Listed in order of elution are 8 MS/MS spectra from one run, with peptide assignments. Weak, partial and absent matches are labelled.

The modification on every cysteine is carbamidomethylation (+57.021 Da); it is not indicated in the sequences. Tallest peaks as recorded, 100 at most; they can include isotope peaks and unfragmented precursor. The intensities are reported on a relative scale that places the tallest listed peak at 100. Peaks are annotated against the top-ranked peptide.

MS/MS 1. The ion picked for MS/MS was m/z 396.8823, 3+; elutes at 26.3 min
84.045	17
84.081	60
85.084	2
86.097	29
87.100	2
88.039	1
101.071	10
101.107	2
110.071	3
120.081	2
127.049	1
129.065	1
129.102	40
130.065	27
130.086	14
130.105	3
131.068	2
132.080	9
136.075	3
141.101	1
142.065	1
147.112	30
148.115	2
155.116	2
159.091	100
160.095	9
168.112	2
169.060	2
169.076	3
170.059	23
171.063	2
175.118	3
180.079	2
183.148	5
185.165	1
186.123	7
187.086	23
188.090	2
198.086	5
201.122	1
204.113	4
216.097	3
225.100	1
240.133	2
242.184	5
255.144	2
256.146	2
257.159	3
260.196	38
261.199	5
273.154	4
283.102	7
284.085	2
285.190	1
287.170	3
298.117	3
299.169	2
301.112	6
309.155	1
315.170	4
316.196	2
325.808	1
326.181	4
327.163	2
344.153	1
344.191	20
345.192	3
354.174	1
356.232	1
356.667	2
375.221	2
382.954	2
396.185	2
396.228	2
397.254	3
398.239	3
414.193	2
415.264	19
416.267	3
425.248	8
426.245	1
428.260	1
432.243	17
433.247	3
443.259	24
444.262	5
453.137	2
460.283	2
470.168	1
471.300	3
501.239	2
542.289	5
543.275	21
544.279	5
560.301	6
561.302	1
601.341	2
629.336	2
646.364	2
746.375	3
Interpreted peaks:
mz,ion
147.112,y_1 +K
260.196,y_2 +L
375.221,y_3 +D
432.243,y_4 +G
560.301,y_5 +Q
746.375,y_6 +W
186.123,b_2 +KG
273.154,b_3 +S
344.191,b_4 +A
443.259,b_5 +V
629.336,b_6 +W
315.170,b_6²⁺
129.102,y_1-H2O
130.086,y_1-NH3
242.184,y_2-H2O
542.289,y_5-H2O
543.275,y_5-NH3
168.112,b_2-H2O
255.144,b_3-H2O
326.181,b_4-H2O
327.163,b_4-NH3
425.248,b_5-H2O
101.107,a_1
316.196,a_4
415.264,a_5
601.341,a_6
198.086,int GSA-H2O
216.097,int GSA
301.112,int QGD
414.193,int QGDL
84.045,imm(Q-NH3)
84.081,imm(K-NH3)
86.097,imm(L/I)
88.039,imm(D)
101.071,imm(Q)
159.091,imm(W)
85.084,imm(K-NH3) iso1
87.100,imm(L/I) iso1
130.105,y_1-H2O iso1
148.115,y_1 iso1
160.095,imm(W) iso1
261.199,y_2 iso1
345.192,b_4 iso1
416.267,a_5 iso1
433.247,y_4 iso1
444.262,b_5 iso1
544.279,y_5-NH3 iso1
561.302,y_5 iso1
Shortlist:
1. KGSAVWQGDLK - high
Explained intensity: 75%

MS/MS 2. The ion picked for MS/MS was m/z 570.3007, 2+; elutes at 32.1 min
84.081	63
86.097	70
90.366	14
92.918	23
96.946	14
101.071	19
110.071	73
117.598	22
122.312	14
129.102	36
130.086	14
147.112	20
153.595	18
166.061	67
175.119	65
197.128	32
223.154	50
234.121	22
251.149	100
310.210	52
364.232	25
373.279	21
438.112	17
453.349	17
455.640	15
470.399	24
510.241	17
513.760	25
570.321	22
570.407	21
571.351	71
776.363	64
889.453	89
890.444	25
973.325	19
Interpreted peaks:
mz,ion
175.119,y_1 +R
776.363,y_7
889.453,y_8 +L
513.760,y_9²⁺ +H
251.149,b_2 +IH
364.232,b_3 +L
223.154,a_2
86.097,imm(L/I)
110.071,imm(H)
Shortlist:
1. IHLCVVGADR - fairly high
Explained intensity: 45%

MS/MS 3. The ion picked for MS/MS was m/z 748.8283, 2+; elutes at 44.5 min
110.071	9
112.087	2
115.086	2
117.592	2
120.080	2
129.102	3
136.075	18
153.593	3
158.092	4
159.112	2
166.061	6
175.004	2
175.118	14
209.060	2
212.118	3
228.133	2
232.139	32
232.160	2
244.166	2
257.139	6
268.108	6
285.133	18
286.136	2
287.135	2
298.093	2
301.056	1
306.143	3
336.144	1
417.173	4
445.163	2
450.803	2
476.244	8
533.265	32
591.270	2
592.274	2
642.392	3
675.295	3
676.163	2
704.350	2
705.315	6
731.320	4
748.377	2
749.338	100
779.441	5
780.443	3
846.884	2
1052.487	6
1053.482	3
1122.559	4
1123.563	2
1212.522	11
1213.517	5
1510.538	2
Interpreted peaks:
mz,ion
175.118,y_1 +R
476.244,y_4 +SVD
591.270,y_5 +D
704.350,y_6 +I
1052.487,y_9 +SNF
1212.522,y_10 +C
675.295,y_11²⁺ +H
285.133,b_2 +FH
445.163,b_3 +C
158.092,y_1-NH3
257.139,a_2
417.173,a_3
110.071,imm(H)
112.087,imm(R-NH3)
120.080,imm(F)
286.136,b_2 iso1
592.274,y_5 iso1
1053.482,y_9 iso1
1213.517,y_10 iso1
Shortlist:
1. FHCSNFIDSVDR - high
Explained intensity: 28%

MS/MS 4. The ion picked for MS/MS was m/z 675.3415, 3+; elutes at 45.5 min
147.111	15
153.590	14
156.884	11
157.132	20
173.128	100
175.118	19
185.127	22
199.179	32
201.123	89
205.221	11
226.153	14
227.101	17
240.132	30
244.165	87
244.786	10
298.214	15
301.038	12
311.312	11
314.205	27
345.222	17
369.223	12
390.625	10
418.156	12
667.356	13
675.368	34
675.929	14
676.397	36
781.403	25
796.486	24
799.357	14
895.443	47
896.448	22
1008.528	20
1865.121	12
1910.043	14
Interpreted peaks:
mz,ion
175.118,y_1 +R
345.222,y_3 +GI
667.356,y_6 +HNA
781.403,y_8 +GG
895.443,y_9 +N
1008.528,y_10 +I
799.357,y_16²⁺
201.123,b_2 +TV
314.205,b_3 +L
173.128,a_2
418.156,int DSTN
896.448,y_9 iso1
Shortlist:
1. TVLIGDSTNDINGGHNAGIR - fairly high
Explained intensity: 46%

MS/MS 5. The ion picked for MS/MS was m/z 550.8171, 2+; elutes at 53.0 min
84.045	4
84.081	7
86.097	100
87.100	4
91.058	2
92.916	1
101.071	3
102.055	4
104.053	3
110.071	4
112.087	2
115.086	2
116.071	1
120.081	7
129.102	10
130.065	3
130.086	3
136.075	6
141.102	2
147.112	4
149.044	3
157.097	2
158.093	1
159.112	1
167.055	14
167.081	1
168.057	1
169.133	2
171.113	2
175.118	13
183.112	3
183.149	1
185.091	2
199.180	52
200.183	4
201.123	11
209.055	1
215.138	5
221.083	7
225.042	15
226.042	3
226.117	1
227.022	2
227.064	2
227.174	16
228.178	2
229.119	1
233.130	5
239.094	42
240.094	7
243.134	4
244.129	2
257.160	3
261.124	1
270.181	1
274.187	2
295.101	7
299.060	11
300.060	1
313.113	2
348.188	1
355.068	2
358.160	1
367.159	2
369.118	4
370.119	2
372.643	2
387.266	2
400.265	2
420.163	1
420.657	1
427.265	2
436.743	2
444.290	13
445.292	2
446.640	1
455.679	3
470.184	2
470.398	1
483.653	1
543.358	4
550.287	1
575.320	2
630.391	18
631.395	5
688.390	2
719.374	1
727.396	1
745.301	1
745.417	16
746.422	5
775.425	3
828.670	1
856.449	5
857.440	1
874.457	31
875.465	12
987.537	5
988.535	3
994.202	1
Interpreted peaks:
mz,ion
175.118,y_1 +R
274.187,y_2 +V
387.266,y_3 +L
444.290,y_4 +G
543.358,y_5 +V
630.391,y_6 +S
745.417,y_7 +D
874.457,y_8 +E
987.537,y_9 +L
227.174,b_2 +LL
158.093,y_1-NH3
257.160,y_2-NH3
427.265,y_4-NH3
856.449,y_8-H2O
857.440,y_8-NH3
199.180,a_2
129.102,int VG-CO
157.097,int VG
171.113,int GL
215.138,int LE-CO
226.117,int SVG-H2O
243.134,int LE
244.129,int SVG
270.181,int VGL
358.160,int LED
84.045,imm(E-H2O)
86.097,imm(L/I)
102.055,imm(E)
112.087,imm(R-NH3)
87.100,imm(L/I) iso1
200.183,a_2 iso1
228.178,b_2 iso1
445.292,y_4 iso1
631.395,y_6 iso1
746.422,y_7 iso1
875.465,y_8 iso1
988.535,y_9 iso1
Shortlist:
1. LLEDSVGLVR - high
Explained intensity: 60%

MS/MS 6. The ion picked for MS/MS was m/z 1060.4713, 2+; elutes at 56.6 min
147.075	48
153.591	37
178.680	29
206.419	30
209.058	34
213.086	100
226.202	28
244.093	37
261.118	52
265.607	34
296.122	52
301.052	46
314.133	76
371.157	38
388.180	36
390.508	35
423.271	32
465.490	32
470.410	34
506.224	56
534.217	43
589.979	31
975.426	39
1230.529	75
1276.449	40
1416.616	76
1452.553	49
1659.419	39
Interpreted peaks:
mz,ion
147.075,y_1 +Q
261.118,y_2 +N
1230.529,y_11
1416.616,y_12 +W
244.093,y_2-NH3
296.122,int PDT-H2O
314.133,int PDT
534.217,int PDTGY
Shortlist:
1. GLPDTGYWNNNRPDASTNQ - fairly high
Explained intensity: 36%

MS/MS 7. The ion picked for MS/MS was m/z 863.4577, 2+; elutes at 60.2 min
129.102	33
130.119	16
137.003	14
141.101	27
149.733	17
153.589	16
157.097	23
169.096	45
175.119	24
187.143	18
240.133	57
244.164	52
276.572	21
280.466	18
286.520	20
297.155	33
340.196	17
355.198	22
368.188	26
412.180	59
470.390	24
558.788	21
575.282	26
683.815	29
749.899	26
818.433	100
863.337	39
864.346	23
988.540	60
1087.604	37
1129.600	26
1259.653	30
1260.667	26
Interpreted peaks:
mz,ion
244.164,y_2 +PK
818.433,y_7
988.540,y_9 +GL
1087.604,y_10 +V
1259.653,y_12 +GD
749.899,y_15²⁺ +PAA
157.097,b_2 +VG
355.198,y_3-NH3
129.102,a_2
141.101,int AP-CO
169.096,int AP
240.133,int APA
297.155,int GAPA
412.180,int PAAGD
575.282,int PVSYQ
1260.667,y_12 iso1
Shortlist:
1. VGAPAAGDVGLPVSYQPK - fairly high
Explained intensity: 64%

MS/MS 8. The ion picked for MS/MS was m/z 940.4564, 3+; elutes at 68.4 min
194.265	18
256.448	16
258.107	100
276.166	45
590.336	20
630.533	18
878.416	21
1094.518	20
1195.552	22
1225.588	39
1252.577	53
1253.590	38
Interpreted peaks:
mz,ion
276.166,y_2 +TR
1094.518,y_10
1195.552,y_11 +T
1252.577,y_12 +G
258.107,b_3 +DAA
1253.590,y_12 iso1
Shortlist:
1. DAAIGKDQIGYINAHGTSTMADAIETR - low

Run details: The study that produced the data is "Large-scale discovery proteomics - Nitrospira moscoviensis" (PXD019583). Sample source (organism): Nitrospira moscoviensis. Experimental condition: run type: fraction series; strain: M-1; genome: NZ_CP011801.1; material: cells; medium: NOB mineral salts medium with nitrite; setting: membrane bioreactor, steady state; extract: soluble protein fraction, high pH reversed-phase fractionated; fraction: high pH fraction 4. Proteins were cut into peptides with trypsin. Measurements were performed with Q Exactive as the instrument.